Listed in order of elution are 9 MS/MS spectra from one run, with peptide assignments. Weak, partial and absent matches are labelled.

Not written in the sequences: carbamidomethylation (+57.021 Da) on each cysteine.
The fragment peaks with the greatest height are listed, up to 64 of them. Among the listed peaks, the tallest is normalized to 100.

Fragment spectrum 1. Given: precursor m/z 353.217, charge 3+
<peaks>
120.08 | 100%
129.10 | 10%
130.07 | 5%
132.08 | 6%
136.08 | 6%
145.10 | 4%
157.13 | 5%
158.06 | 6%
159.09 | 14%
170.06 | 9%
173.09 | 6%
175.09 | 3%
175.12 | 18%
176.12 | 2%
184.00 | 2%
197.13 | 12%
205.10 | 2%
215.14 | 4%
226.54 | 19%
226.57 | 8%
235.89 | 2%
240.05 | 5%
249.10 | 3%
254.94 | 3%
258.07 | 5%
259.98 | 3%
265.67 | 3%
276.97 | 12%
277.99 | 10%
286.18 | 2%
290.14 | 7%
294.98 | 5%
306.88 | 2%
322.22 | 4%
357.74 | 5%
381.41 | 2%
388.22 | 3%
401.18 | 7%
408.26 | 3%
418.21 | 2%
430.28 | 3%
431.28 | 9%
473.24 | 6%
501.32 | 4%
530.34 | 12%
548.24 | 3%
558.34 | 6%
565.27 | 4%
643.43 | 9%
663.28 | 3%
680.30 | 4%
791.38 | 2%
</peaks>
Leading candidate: ELTALVQKR
ID confidence: 0.99
Other candidates: none
Fragment annotation:
  175.12 y1
  215.14 a2
  265.67 y4++
  322.22 y5++
  357.74 y6++
  408.26 y7++
  431.28 y3
  530.34 y4
  643.43 y5

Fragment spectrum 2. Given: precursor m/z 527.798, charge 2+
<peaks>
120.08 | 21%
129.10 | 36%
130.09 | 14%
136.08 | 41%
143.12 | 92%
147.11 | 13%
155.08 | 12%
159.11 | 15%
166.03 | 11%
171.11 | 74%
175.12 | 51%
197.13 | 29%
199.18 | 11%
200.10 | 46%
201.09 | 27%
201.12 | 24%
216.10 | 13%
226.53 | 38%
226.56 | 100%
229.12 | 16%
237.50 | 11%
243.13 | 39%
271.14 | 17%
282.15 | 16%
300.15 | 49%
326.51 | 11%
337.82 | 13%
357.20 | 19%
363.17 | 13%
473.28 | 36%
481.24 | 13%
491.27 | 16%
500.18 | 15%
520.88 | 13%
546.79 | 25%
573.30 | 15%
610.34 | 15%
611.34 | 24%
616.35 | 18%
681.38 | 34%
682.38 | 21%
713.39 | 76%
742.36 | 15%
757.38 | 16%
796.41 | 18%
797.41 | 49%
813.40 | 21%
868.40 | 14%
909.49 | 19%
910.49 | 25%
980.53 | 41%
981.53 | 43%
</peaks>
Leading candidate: ELVPVDQVR
ID confidence: 0.90
Other candidates: none
Source protein: Ribosome assembly protein 1 (FOMPIDRAFT_1111715, S8EQH5)
Location: 558-566
Fragment annotation:
  175.12 y1
  243.13 b2
  357.20 y6++
  616.35 y5
  713.39 y6
Likely co-fragmented peptide: VAEVAQALDAHGLQR, charge 3, m/z 526.62; its peaks: b2 171.11, b3 300.15, y4 473.28, y5 610.34, y6 681.38, y7 796.41, y8 909.49, y9 980.53

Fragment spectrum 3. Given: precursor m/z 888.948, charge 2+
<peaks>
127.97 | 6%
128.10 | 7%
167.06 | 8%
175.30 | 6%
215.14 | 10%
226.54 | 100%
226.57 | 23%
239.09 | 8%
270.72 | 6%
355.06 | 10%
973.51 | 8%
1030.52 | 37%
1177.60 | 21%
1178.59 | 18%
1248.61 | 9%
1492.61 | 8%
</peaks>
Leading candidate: TLAENAFGGAAGNEIVSR
ID confidence: 0.90
Other candidates: none
Source protein: CCT-theta (FOMPIDRAFT_1143744, S8FW55)
Location: 463-480
Fragment annotation:
  215.14 b2
  973.51 y10
  1030.52 y11
  1177.60 y12
  1248.61 y13

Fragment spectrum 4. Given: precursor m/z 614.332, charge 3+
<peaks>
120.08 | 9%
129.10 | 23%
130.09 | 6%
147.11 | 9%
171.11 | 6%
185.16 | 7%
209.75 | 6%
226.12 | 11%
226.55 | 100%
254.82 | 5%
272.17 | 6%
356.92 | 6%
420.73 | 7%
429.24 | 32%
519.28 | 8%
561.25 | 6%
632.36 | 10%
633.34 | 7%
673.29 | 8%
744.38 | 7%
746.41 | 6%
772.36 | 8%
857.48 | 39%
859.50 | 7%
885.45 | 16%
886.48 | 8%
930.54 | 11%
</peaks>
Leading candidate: VIKGWDEGVPQLSVGEK
ID confidence: 0.90
Other candidates: none
Source protein: peptidylprolyl isomerase (FOMPIDRAFT_1139187, S8EQ61)
Location: 56-72
Fragment annotation:
  129.10 y1-H2O
  130.09 y1-NH3
  147.11 y1
  185.16 a2
  420.73 y8-NH3++
  429.24 y8++
  519.28 y5
  632.36 y6
  857.48 y8
  885.45 b8

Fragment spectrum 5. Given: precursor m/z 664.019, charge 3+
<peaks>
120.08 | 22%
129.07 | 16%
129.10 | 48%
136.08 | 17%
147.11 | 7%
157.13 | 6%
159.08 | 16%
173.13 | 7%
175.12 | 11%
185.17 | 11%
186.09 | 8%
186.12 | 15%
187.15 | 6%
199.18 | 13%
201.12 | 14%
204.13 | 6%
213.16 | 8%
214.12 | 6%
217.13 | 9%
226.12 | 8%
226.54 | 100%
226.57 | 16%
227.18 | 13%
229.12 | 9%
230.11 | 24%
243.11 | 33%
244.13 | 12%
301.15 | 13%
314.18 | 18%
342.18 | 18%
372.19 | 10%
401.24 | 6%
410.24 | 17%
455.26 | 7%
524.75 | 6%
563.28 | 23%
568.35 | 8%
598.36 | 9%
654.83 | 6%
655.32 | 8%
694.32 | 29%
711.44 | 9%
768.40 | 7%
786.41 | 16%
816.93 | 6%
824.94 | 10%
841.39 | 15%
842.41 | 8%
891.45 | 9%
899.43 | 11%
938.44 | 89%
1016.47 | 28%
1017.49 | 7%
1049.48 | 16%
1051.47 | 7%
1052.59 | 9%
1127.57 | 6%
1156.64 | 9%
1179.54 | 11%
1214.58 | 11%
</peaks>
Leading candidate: GANVLLLDKQPFMGGNSTK
ID confidence: 0.99
Other candidates: none
Source protein: fumarate reductase (NADH) (FOMPIDRAFT_1025451, S8FCR1)
Location: 24-42
Fragment annotation:
  120.08 imm F
  129.07 b2
  129.10 y1-H2O
  147.11 y1
  243.11 b3
  314.18 a4
  342.18 b4
  372.19 internal-DKQ
  455.26 b5
  524.75 y10-H2O++
  563.28 y6
  568.35 b6
  655.32 y12++
  694.32 y7
  768.40 y14++
  824.94 y15++
  841.39 y8
  938.44 y9
  1049.48 y10-NH3
  1052.59 b10

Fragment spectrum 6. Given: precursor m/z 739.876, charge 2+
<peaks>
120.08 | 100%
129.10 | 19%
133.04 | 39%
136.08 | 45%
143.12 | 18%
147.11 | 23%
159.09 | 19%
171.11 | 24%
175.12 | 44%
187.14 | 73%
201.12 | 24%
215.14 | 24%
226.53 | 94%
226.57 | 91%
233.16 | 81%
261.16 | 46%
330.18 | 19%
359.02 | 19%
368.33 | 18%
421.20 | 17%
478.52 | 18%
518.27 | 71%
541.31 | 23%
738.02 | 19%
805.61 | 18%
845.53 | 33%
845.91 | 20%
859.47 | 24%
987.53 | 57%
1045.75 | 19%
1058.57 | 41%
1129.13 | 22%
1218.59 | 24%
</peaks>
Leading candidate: IFCAGADLIAWNK
ID confidence: 0.99
Other candidates: none
Source protein: ClpP/crotonase (FOMPIDRAFT_1142360, S8FQA6)
Location: 46-58
Fragment annotation:
  120.08 imm F
  129.10 y1-H2O
  133.04 imm C(cam)
  147.11 y1
  159.09 imm W
  233.16 a2
  261.16 b2
  518.27 y4
  859.47 y7
  987.53 y9
  1058.57 y10

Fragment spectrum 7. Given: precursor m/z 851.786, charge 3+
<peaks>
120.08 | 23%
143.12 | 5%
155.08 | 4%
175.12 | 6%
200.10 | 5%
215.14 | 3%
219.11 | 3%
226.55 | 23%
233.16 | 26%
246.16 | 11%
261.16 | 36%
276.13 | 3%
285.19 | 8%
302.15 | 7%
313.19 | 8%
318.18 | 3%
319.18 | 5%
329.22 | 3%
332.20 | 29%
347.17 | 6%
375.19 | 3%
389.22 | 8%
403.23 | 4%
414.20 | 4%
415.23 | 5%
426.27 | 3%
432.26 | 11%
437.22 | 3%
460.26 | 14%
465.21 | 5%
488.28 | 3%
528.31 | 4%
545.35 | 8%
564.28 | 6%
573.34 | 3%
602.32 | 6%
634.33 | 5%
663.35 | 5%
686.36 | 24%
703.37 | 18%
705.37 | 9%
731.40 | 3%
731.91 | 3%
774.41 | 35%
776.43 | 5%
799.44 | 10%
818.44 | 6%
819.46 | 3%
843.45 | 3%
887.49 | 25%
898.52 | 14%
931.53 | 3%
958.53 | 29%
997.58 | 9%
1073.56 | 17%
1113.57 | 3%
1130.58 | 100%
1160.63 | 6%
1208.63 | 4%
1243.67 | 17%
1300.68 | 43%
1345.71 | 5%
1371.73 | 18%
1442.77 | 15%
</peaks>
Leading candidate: FAGVSHPGLIGTAPSTELLATWTAR
ID confidence: 0.90
Other candidates: none
Source protein: Formamidase (FOMPIDRAFT_1063503, S8EV26)
Location: 155-179
Fragment annotation:
  120.08 imm F
  175.12 y1
  219.11 b2
  246.16 y2
  276.13 b3
  634.33 y5
  705.37 y6
  818.44 y7
  931.53 y8
  1208.63 b13
  1345.71 y12
Likely co-fragmented peptide: FLAAGIGDALATNLEAR, charge 2, m/z 851.96; its peaks: b2 261.16, b3 332.20, b4 403.23, b5 460.26, y4 488.28, y5 602.32, y6 703.37, y7 774.41, y8 887.49, y9 958.53, y10 1073.56, y11 1130.58, y12 1243.67, y13 1300.68

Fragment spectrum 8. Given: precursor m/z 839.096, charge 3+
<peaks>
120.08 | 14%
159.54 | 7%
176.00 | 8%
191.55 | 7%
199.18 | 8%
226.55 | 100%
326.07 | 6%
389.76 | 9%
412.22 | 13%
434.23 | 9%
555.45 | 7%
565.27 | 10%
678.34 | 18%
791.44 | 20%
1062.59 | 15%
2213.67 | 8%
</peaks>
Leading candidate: GGTITPANSSPLNDGASALILMSAEK
ID confidence: 0.60
Other candidates: another sequence or form - 0.40
Fragment annotation:
  412.22 b5-H2O
  434.23 y4
  565.27 y5
  791.44 y7
  1062.59 y10

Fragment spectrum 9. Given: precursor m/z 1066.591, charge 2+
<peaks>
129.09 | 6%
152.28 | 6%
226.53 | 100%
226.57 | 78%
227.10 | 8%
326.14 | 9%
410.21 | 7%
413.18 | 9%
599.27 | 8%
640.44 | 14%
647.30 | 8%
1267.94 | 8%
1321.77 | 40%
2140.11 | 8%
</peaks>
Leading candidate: LVPNNSWPSAPTDIPIIGLK
ID confidence: 0.60
Other candidates: another sequence or form - 0.40
Fragment annotation:
  640.44 y6
  1321.77 y13

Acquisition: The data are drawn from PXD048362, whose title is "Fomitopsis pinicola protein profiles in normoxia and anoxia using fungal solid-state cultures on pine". The specimen is from Fomitopsis pinicola. Shotgun proteomics compared the brown-rot fungus Fomitopsis pinicola grown in solid-state culture on pine wood under normoxia (air) and anoxia (nitrogen). The aim was to characterise the molecular changes, including wood-degrading enzymes, induced by each atmosphere. The sample was digested using trypsin. Spectra from Orbitrap Exploris 480.